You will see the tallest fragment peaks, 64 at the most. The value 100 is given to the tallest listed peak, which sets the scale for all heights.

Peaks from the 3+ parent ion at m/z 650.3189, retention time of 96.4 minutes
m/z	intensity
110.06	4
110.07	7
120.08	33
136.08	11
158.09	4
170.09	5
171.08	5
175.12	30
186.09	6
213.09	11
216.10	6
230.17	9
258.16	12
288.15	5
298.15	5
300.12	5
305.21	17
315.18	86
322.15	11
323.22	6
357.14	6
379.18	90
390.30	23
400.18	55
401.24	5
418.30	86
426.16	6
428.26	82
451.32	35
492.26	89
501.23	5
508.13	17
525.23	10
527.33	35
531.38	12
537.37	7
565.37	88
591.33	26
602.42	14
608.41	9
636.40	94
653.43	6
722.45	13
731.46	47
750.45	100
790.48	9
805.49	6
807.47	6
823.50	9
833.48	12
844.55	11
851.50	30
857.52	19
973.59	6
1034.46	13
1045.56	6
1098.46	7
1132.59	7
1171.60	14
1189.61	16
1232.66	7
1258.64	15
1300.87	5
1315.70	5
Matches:
* (tmtpro)-IFANTPDSGC(triox)VLGM(ox)R: fairly high
PTMs: a TMTpro tag on the N-terminus, trioxidation on C10 and oxidation on M14; Chemical formula: C75[13C]7H134N20[15N]2O28S2; Calculated monoisotopic mass: 1947.9355 Da; Precursor error: -0.3 ppm; Matched intensity: 75%; Cleavages seen: 10 of 14; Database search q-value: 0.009; Species: Rattus norvegicus; Order taken from the database: P6-C10
Annotated peaks: imm. F (120.08); y1-NH3+ (158.09); y1+ (175.12); int(AN) (186.09); int(PD) (213.09); int(NT) (216.10); y2-CH4SO+ (258.16); int(PDS) (300.12); whole tag (305.21); y3-CH4SO+ (315.18); y2+ (322.15); int(PDSG) (357.14); y3+ (379.18); a1+ (390.30); b1+ (418.30); y4-CH4SO+ (428.26); y4+ (492.26); int(PDSGC(triox)) (508.13); y5-CH4SO+ (527.33); a2+ (537.37); b2+ (565.37); y5+ (591.33); a3+ (608.41); b3+ (636.40); a4+ (722.45); b4+ (750.45); a5+ (823.50); b5-H2O+ (833.48); b5+ (851.50); y10-CH4SO+ (1034.46); b7-H2O+ (1045.56); y10+ (1098.46); b8-H2O+ (1132.59); b9-H2O+ (1189.61)

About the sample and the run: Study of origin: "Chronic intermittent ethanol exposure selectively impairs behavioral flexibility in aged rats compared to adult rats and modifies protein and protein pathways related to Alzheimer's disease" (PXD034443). The biological source of the sample is Rattus norvegicus. The peptides come from proteins digested with trypsin. Instrument | Q Exactive HF.